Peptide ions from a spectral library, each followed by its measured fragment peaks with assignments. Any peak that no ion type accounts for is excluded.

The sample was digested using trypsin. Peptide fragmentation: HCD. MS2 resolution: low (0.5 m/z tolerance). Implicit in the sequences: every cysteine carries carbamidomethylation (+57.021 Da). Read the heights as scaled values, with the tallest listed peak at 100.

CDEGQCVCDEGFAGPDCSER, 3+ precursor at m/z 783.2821
175.2	17	y1
248.1	5	a2
276.1	28	b2
304.1	6	y2
382.3	19	y6++
387.2	8	b3-H2O
391.3	10	y3
405.2	24	b3
410.7	7	y7++
444.1	9	b4-H2O
462.2	19	b4
463.1	6	b4 isotope
551.3	43	y4
552.2	10	y4 isotope
572.3	7	b5-H2O
573.2	9	b5-NH3
590.3	20	b5
666.3	16	y5
750.3	11	b6 or y13++
763.4	38	y6
764.4	14	y6 isotope
803.4	11	y7-NH3
820.4	100	y7
821.4	47	y7 isotope
832.4	8	b7-NH3
849.4	12	b7
850.3	5	b7 isotope
891.5	37	y8
892.5	18	y8 isotope
1038.5	12	y9
1095.6	22	y10
1096.6	11	y10 isotope
Reliability: 99%

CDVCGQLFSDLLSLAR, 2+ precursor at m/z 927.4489
157.1	18	y1-H2O
175.1	37	y1
229.1	13	y2-NH3
246.2	14	y2
248.2	13	a2
276.1	95	b2
347.1	40	a3
375.3	62	b3
376.1	21	b3 isotope
429.3	17	y4-NH3
446.3	34	y4
672.5	62	y6
673.4	34	y6 isotope
787.5	12	y7
874.6	84	y8
1021.6	94	y9
1022.7	54	y9 isotope
1134.8	100	y10
1135.8	64	y10 isotope
1319.9	54	y12
1320.8	35	y12 isotope
1479.9	90	y13
1480.8	50	y13 isotope
Reliability: 99%